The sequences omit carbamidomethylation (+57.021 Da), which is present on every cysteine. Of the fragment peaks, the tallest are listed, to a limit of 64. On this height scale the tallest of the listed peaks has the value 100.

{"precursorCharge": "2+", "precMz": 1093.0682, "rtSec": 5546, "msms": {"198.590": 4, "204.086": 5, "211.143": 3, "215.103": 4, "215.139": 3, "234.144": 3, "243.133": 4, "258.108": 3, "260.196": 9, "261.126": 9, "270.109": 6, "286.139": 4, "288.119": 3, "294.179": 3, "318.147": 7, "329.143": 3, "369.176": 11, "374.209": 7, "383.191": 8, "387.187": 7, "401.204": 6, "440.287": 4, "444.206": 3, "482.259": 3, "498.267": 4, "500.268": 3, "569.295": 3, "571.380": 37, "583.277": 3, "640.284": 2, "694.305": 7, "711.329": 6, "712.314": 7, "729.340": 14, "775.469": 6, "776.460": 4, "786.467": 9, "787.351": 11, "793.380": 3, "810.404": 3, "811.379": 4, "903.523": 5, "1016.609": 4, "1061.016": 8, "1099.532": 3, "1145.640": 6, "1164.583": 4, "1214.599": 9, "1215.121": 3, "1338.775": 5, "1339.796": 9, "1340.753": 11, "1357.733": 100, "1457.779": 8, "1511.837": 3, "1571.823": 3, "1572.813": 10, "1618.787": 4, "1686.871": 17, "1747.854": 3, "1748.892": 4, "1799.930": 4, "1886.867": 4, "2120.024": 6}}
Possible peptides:
- VDATLNDVPDEIQGFPTIKL (90%)
Mods: none
Formula: C98H157N23O33
Calculated mass: 2184.1314 Da
Cleavages seen: 12 of 19
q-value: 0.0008
Protein: Protein disulfide-isomerase (SMACR_00384, A0A8S8ZR77)
Species: Sordaria macrospora
Measured neutral mass: 2184.122 Da
Cleavage: one end was not made by the enzyme
Residues the ladder does not order: V1-D2, P9-E11, G14-F15, P16-I18, K19-L20
Ion assignments: 260.196 -> y2+ +KL, 571.380 -> y5+ +PTI, 775.469 -> y7+ +GF, 903.523 -> y8+ +Q, 1016.609 -> y9+ +I, 1357.733 -> y12+ +PDE, 1571.823 -> y14+ +DV, 215.103 -> b2+ +VD, 286.139 -> b3+ +A, 387.187 -> b4+ +T, 500.268 -> b5+ +L, 729.340 -> b7+ +ND, 369.176 -> b4-H2O+, 482.259 -> b5-H2O+, 711.329 -> b7-H2O+, 712.314 -> b7-NH3+, 810.404 -> b8-H2O+, 811.379 -> b8-NH3+, 215.139 -> internal TL, 243.133 -> internal EI, 270.109 -> internal DAT-H2O, 288.119 -> internal DAT, 329.143 -> internal NDV, 401.204 -> internal DATL, 440.287 -> internal PTIK, 444.206 -> internal TLND

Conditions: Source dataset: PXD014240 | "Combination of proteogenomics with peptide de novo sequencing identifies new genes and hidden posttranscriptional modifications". The analysed material came from Sordaria macrospora. Experimental condition: strain: R19027 (wild type); genotype: wild type; genome: PRJNA391581; material: mycelium; time: 7 days; medium: BMM liquid medium; method: trypsin digestion, pH 8. Proteins were cut into peptides with trypsin.